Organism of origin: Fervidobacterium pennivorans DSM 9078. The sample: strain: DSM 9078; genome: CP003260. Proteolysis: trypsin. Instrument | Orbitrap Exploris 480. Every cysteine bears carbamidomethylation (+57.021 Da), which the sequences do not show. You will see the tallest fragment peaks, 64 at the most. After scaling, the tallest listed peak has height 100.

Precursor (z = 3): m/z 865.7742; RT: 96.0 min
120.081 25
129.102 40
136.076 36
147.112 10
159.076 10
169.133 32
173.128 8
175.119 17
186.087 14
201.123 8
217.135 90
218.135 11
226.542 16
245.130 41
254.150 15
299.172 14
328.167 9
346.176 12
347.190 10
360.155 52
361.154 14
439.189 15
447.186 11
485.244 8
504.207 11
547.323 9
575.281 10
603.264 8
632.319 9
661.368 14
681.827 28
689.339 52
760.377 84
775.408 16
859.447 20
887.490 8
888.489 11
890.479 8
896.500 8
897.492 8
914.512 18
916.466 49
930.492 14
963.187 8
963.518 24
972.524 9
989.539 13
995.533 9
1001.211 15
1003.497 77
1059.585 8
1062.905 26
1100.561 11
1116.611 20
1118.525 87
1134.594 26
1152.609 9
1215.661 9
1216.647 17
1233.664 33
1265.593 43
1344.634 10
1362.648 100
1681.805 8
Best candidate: LMTLNNKVYGVPFDSGVAGFFYR (prob. 99%)
Mods: none
Chemical formula: C122H179N29O32S
Precursor error: +0.6 ppm
Intensity explained: 69%
Bond coverage: 14 of 22
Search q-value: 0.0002
Source protein: ABC-type sugar transport system, periplasmic component (Ferpe_1216, H9UCR1)
Position in protein: 124-146
Measured neutral mass: 2594.301 Da
Peaks accounted for:
120.081: imm(F)
136.076: imm(Y)
175.119: y(1)
217.135: a(2)
245.130: b(2)
254.150: int. GVP
328.167: b(3)-H2O
346.176: b(3)
360.155: int. PFD
447.186: int. PFDS
504.207: int. PFDSG
632.319: y(4)
681.827: y(12) 2+
689.339: y(5)
760.377: y(6)
859.447: y(7)
896.500: b(8)-H2O
897.492: b(8)-NH3
914.512: b(8)
916.466: y(8)
1003.497: y(9)
1118.525: y(10)
1134.594: b(10)
1215.661: b(11)-H2O
1216.647: b(11)-NH3
1233.664: b(11)
1265.593: y(11)
1344.634: y(12)-H2O
1362.648: y(12)
1681.805: y(15)